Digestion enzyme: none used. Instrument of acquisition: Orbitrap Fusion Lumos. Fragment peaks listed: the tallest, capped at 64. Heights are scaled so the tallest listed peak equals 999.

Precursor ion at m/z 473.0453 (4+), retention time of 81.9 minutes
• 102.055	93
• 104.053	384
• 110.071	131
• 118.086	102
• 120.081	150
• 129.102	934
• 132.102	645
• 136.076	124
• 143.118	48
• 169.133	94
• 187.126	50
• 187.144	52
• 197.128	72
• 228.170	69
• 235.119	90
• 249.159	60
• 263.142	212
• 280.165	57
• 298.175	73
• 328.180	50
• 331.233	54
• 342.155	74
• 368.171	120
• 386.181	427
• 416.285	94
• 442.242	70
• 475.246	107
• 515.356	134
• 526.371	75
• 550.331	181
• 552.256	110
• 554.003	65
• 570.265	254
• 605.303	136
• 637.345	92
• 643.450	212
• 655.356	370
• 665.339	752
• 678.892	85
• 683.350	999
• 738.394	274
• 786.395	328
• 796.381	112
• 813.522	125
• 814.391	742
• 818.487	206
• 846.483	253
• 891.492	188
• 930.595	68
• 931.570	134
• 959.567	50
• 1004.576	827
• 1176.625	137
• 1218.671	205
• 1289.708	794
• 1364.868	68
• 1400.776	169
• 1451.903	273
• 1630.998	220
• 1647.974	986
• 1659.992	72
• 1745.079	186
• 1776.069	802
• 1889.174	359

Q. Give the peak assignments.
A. y1 +V at 118.086, y4 +KGL at 416.285, y5 +V at 515.356, y6 +K at 643.450, y9 +SSL at 930.595, y15 at 1647.974, y16 +K at 1776.069, b7 at 846.483, b8 +L at 959.567, a7 at 818.487, a8 at 931.570, imm(Y) at 136.076

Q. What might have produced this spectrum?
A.
1) LKGRLDYLSSLKVKGLV 0.99

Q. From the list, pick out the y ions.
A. y1, y4, y5, y6, y9, y15 and y16.